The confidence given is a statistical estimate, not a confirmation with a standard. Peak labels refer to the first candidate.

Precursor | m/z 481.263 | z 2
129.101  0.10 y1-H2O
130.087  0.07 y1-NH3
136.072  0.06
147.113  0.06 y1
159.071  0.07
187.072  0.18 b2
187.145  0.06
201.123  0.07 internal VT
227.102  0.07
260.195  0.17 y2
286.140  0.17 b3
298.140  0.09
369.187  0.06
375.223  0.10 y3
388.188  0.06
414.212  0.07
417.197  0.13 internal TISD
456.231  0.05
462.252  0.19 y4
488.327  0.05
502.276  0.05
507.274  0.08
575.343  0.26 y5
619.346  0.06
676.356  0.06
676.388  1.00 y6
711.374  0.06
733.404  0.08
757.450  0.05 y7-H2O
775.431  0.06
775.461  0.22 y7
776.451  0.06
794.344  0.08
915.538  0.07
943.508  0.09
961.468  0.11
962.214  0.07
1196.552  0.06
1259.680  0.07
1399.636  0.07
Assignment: DAVTISDLK [0.99]
Formula: C41H72N10O16; Calculated monoisotopic mass: 960.5128 Da; Backbone bonds with an ion: 7 of 8; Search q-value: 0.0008; From protein: Proteasome subunit beta (PSMB3, A0A922LWX7); Residues: 193-201; Protein's organism: Schistosoma haematobium; Precursor neutral mass: 960.511 Da; Order taken from the database: D1-A2

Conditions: Sample source (organism): Schistosoma haematobium. Protein cleavage by trypsin. Tandem mass spectra were obtained on TripleTOF 5600.